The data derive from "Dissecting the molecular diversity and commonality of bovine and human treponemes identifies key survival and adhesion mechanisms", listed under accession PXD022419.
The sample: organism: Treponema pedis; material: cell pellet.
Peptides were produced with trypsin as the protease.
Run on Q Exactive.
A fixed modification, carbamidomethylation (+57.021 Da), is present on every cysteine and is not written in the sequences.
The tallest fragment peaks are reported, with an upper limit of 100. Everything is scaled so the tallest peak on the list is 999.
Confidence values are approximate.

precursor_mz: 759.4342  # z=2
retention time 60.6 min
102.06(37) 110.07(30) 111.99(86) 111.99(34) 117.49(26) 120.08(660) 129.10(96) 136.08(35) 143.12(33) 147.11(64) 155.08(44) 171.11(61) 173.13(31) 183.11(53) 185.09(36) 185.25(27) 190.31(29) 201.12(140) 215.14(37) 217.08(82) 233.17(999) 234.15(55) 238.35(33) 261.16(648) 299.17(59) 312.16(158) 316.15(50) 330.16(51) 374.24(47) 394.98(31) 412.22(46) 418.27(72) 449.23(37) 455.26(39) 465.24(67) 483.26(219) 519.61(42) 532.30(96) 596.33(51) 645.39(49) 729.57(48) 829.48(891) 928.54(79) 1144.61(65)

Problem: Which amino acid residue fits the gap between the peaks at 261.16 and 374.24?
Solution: Measured gap 113.08 versus residue mass 113.08: a match to leucine or isoleucine (L/I).

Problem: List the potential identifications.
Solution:
1. FILSEVPSINALSK	99%

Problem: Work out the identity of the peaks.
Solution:
- 102.06: immonium E
- 120.08: immonium F
- 129.10: y1-H2O
- 147.11: y1
- 173.13: internal LS-CO
- 183.11: internal LS-H2O
- 185.09: internal PS
- 201.12: internal LS
- 217.08: internal SE
- 233.17: a2
- 234.15: y2
- 261.16: b2
- 299.17: internal INA
- 312.16: internal LSE-H2O
- 316.15: internal SEV
- 330.16: internal LSE
- 374.24: b3
- 412.22: internal PSIN
- 418.27: y4
- 483.26: internal PSINA
- 532.30: y5
- 645.39: y6
- 829.48: y8
- 928.54: y9
- 1144.61: y11

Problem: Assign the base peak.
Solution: Peak m/z 233.17 -> a2: the first 2 residues (FI), charge 1+, minus CO.

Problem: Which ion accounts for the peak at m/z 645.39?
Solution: The ion at m/z 645.39 is y6, corresponding to the last 6 residues (INALSK), charge 1+.

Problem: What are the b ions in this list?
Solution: b2 and b3.